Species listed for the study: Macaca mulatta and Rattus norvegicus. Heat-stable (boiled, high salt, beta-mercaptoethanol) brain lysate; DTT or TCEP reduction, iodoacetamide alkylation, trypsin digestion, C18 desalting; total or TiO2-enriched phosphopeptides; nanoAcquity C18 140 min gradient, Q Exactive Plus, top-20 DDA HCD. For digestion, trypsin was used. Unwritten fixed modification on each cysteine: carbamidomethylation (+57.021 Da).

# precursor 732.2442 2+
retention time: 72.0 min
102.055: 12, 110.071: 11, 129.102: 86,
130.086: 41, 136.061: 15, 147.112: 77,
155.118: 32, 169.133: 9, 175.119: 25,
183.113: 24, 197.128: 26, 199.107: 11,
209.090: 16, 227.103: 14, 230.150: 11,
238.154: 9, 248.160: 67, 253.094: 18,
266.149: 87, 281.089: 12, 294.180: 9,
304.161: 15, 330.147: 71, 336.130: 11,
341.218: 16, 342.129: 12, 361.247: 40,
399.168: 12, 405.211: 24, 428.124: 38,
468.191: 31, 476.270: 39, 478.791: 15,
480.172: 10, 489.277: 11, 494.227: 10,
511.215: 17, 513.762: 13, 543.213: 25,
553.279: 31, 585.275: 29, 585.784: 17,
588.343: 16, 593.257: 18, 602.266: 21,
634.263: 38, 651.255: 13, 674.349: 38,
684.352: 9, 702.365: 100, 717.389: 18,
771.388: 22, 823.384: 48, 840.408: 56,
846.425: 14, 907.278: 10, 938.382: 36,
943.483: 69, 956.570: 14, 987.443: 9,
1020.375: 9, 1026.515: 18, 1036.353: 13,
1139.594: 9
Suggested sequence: S(ph)LM(ox)S(ph)S(ph)PEDLTK 95%
Elemental formula: C50H89N12O30P3S
Bond coverage: 7 of 10
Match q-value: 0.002
Residues the ladder does not order: S1-L2, P6-E7
Matched peaks: 102.055 -> E immonium, 129.102 -> y1-H2O, 130.086 -> y1-NH3, 147.112 -> y1, 183.113 -> b2-H3PO4, 230.150 -> y2-H2O, 248.160 -> y2, 253.094 -> a2, 281.089 -> b2, 330.147 -> b3-H3PO4, 342.129 -> int(PED), 361.247 -> y3, 428.124 -> b3, 476.270 -> y4, 543.213 -> y9-H3PO4 2+, 684.352 -> y6-H2O, 702.365 -> y6, 771.388 -> y7-H3PO4, 938.382 -> y8-H3PO4, 1036.353 -> y8